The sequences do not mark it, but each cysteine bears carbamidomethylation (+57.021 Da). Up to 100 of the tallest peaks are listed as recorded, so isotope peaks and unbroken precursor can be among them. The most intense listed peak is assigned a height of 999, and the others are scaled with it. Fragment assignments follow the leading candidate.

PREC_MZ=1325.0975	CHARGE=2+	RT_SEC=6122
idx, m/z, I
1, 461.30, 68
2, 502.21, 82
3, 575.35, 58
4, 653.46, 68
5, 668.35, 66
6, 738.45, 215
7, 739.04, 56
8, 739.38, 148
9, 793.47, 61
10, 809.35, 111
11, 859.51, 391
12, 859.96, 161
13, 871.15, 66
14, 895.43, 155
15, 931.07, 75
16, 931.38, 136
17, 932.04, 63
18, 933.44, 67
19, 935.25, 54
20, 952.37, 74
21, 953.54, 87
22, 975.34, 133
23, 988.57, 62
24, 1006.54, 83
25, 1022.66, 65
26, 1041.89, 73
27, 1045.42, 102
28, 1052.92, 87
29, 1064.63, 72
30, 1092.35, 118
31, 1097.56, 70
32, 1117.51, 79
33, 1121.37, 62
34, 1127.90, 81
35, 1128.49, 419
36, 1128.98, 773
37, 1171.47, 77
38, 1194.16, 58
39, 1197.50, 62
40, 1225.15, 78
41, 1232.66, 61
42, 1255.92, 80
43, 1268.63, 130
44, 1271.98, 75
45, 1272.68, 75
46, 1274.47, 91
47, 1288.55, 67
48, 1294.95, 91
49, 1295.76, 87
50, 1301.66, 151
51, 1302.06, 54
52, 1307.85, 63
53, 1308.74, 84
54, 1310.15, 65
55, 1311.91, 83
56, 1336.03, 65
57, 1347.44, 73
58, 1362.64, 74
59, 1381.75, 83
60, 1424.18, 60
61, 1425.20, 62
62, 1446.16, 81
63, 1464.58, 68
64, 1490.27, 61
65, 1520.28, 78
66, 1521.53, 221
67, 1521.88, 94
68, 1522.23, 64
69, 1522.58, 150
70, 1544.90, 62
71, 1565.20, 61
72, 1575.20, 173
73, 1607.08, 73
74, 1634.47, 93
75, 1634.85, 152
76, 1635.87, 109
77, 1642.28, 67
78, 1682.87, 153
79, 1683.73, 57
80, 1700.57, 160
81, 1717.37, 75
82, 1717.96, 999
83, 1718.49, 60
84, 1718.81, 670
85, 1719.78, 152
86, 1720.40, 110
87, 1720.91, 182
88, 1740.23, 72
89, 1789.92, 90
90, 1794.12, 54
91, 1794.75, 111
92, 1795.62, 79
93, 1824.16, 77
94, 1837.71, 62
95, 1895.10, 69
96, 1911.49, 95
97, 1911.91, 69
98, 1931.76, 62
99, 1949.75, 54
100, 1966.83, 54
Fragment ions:
| m/z | ion |
|---|---|
| 738.45 | y6+ |
| 809.35 | y7+ |
| 1197.50 | y11+ |
| 1268.63 | y12+ |
| 1521.53 | y15+ |
| 1634.85 | y16+ |
| 1794.75 | y17+ |
| 1966.83 | y19+ |
| 1128.98 | b10+ |
| 1381.75 | b13+ |
| 1682.87 | b16+ |
| 1911.91 | b19+ |
| 1064.63 | y10-H2O+ |
| 1635.87 | y16+ isotope |
| 1683.73 | b16+ isotope |
| 1795.62 | y17+ isotope |
Interpretation: FLFTSSTACLGPVADDSAAPDDYTK
Conf.: fairly confident, 90%
Modifications: only the fixed ones | Monoisotopic mass: 2648.1952 Da | Mass error: -5.6 ppm | Backbone bonds with an ion: 9 of 24 | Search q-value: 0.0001 | Protein match: NAD-dependent epimerase/dehydratase domain-containing protein (AB1Y20_022982, A0AB34JD28) | Residues: 129-153

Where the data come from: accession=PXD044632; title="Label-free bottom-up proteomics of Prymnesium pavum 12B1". The sample material stems from Prymnesium parvum. Conditions of this sample: strain: 12B1; material: lyophilized cell pellet; extract: tryptic peptides (urea/SDS lysate). Cleavage enzyme: trypsin. Tandem mass spectra were obtained on Orbitrap Fusion by means of CID fragmentation. Expect fragment mass errors of up to 0.5 m/z.